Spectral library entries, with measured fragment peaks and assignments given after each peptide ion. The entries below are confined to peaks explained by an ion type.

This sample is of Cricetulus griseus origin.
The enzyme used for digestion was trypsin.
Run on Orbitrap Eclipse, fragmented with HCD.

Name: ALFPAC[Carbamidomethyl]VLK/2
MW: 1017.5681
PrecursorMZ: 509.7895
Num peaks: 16
120.081 100 immonium F
129.102 17 y1-H2O
130.086 5 y1-NH3
147.112 9 y1
157.133 53 a2
185.128 37 b2
260.197 9 y2
329.128 7 internal-PAC[Carbamidomethyl]
344.196 39 y6^2
417.731 16 y7^2
428.195 13 internal-PAC[Carbamidomethyl]V
519.293 7 y4
541.280 10 internal-PAC[Carbamidomethyl]VL
590.334 12 y5
687.383 82 y6
834.452 34 y7
Probability correct: 0.99